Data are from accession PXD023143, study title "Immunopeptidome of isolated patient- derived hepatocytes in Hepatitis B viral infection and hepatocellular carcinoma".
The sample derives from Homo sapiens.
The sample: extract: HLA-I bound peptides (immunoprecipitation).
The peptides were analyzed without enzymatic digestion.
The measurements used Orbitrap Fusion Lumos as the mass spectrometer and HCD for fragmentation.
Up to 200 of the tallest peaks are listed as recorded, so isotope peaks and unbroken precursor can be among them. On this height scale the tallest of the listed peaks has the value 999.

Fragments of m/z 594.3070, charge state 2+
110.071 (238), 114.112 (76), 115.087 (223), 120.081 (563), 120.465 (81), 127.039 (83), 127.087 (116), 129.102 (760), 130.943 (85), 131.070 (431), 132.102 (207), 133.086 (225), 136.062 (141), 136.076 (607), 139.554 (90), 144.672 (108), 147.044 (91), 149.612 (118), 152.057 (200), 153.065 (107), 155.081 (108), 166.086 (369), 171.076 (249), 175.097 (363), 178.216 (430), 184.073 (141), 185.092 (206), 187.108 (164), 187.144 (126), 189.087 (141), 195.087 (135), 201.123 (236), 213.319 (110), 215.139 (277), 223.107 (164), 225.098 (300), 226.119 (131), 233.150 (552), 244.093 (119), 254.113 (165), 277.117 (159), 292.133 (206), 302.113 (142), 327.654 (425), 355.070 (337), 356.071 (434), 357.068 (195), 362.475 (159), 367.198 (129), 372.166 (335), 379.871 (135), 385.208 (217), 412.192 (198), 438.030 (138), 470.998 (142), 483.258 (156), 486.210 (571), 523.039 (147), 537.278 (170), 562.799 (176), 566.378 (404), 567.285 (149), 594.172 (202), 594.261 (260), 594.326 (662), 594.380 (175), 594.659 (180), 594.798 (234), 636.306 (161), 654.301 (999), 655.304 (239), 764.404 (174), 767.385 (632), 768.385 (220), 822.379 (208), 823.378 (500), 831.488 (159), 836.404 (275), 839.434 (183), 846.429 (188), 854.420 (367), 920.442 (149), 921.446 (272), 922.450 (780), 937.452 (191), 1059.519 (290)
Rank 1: SHFNPAISTTL
Reliability: firm, 99%
Formula: C53H82N14O17 | Theoretical neutral mass: 1186.5982 Da | Mass error: +1.0 ppm | Share of listed intensity explained: 30% | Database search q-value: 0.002 | Protein match: Membrane-spanning 4-domains subfamily A member 7 (MS4A7, Q9GZW8) | Position in protein: 73-83
Annotation:
m/z 132.102: y1
m/z 233.150: y2
m/z 225.098: b2
m/z 372.166: b3
m/z 486.210: b4
m/z 292.133: b5(2+)
m/z 654.301: b6
m/z 327.654: b6(2+)
m/z 767.385: b7
m/z 854.420: b8
m/z 215.139: y2-H2O
m/z 836.404: b8-H2O
m/z 937.452: b9-H2O
m/z 110.071: immonium H
m/z 120.081: immonium F
m/z 655.304: b6 13C
m/z 768.385: b7 13C